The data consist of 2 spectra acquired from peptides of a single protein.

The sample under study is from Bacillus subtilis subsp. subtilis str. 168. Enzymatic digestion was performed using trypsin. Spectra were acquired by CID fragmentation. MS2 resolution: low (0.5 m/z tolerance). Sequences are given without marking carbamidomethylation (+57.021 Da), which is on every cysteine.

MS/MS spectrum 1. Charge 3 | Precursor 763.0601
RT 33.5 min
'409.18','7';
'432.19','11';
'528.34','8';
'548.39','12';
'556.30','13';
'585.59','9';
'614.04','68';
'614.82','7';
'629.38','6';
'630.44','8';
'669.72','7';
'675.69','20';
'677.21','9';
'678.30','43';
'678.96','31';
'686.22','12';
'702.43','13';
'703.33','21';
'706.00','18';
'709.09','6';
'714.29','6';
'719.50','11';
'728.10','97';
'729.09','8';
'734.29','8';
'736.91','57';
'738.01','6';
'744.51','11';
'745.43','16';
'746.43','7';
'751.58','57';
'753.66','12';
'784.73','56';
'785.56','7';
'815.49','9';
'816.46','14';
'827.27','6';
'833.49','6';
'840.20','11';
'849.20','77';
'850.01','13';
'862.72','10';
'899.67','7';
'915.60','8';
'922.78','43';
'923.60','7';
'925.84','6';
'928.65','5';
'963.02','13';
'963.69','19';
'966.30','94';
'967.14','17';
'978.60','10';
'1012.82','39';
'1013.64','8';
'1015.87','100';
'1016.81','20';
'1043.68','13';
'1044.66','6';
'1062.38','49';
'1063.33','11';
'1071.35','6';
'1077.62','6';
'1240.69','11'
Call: QEVSFEIVEGNRGPQASNVVK
Assignment confidence: confident
What each peak is:
m/z 745.43: y7
m/z 899.67: y9
m/z 585.59: y11^2
m/z 614.04: y12^2
m/z 678.30: y13^2
m/z 728.10: y14^2
m/z 784.73: y15^2
m/z 849.20: y16^2
m/z 922.78: y17^2
m/z 966.30: y18^2
m/z 1015.87: y19^2
m/z 833.49: b7
m/z 702.43: b6-18
m/z 703.33: b6-17
m/z 815.49: b7-18
m/z 816.46: b7-17
m/z 963.02: b18-18^2
m/z 528.34: y10^2 or y5-18
m/z 746.43: y7 13C

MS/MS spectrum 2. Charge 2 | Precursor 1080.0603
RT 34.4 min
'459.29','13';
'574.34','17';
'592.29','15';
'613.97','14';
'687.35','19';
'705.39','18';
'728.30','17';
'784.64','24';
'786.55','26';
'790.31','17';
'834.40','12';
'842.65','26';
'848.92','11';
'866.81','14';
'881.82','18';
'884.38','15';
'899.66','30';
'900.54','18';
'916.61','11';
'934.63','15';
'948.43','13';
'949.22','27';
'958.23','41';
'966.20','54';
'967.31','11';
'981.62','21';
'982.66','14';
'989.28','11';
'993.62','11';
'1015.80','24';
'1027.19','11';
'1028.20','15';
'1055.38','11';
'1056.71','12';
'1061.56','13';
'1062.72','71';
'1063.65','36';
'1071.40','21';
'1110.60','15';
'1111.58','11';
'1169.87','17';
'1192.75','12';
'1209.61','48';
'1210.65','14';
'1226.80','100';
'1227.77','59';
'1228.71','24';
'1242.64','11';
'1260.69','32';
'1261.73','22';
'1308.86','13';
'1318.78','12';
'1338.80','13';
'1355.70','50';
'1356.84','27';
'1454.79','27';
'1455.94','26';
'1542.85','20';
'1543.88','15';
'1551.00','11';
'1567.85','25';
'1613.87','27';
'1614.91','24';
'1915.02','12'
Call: EVSFEIVEGNRGPQASNVVK
Assignment confidence: confident
What each peak is:
m/z 459.29: y4
m/z 842.65: y8
m/z 899.66: y9
m/z 1169.87: y11
m/z 1226.80: y12
m/z 613.97: y12^2
m/z 1355.70: y13
m/z 1454.79: y14
m/z 1567.85: y15
m/z 784.64: y15^2
m/z 848.92: y16^2
m/z 966.20: y18^2
m/z 1015.80: y19^2
m/z 592.29: b5
m/z 705.39: b6
m/z 1260.69: b11
m/z 1542.85: b14
m/z 1613.87: b15
m/z 1209.61: y12-17
m/z 1338.80: y13-17
m/z 574.34: b5-18
m/z 687.35: b6-18
m/z 786.55: b7-18
m/z 1242.64: b11-18
m/z 728.30: y14^2 or y7-17
m/z 1071.40: precursor-18^2
m/z 900.54: y9 13C
m/z 1210.65: y12-17 13C
m/z 1227.77: y12 13C
m/z 1261.73: b11 13C
m/z 1356.84: y13 13C
m/z 1455.94: y14 13C
m/z 1543.88: b14 13C
m/z 1614.91: b15 13C

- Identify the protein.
  Cold shock protein CspD (cspD, P51777).

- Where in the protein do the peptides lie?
  QEVSFEIVEGNRGPQASNVVK (45-65), EVSFEIVEGNRGPQASNVVK (46-65).

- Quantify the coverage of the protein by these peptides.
  32%, that is 21 of 66 residues.